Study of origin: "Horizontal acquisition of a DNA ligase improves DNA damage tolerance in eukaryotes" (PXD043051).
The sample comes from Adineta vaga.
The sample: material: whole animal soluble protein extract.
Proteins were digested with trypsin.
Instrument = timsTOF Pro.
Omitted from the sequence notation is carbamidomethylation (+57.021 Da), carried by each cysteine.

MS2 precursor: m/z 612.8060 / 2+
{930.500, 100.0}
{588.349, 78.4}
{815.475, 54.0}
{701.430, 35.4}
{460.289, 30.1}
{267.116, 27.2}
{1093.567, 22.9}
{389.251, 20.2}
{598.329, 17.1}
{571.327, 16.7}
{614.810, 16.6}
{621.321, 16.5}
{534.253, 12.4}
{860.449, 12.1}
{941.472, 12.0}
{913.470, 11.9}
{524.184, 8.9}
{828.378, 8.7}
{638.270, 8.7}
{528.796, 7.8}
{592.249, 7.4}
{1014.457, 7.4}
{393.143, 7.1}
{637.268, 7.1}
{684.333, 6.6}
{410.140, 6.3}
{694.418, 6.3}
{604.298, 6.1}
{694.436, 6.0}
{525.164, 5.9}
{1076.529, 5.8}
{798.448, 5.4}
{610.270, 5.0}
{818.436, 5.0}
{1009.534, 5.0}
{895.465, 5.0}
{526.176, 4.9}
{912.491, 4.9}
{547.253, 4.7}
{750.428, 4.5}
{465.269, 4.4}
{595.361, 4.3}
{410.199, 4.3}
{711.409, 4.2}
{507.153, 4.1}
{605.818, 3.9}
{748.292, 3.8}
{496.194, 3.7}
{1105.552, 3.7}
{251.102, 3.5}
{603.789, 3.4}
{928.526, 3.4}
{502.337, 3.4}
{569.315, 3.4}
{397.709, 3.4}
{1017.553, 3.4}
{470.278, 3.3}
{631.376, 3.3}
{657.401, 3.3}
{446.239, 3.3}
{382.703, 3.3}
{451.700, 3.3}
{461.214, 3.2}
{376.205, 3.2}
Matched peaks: 389.251 -> y3 +TIR | 460.289 -> y4 +A | 588.349 -> y5 +Q | 701.430 -> y6 +I | 815.475 -> y7 +N | 930.500 -> y8 +D | 1093.567 -> y9 +Y | 410.140 -> b3 +MYD | 524.184 -> b4 +N | 637.268 -> b5 +I | 571.327 -> y5-NH3 | 798.448 -> y7-NH3 | 912.491 -> y8-H2O | 913.470 -> y8-NH3 | 1076.529 -> y9-NH3 | 507.153 -> b4-NH3 | 748.292 -> b6-NH3 | 267.116 -> a2 | 604.298 -> p-NH3 2+ | 393.143 -> YDN internal
Interpretation: MYDNIQATIR (0.99)
Modifications: none
Theoretical neutral mass: 1223.5969 Da
Explained intensity: 63%
Bonds covered: 7 of 9
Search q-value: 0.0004
Precursor neutral mass: 1223.597 Da
Order not shown by the fragments: T8-R10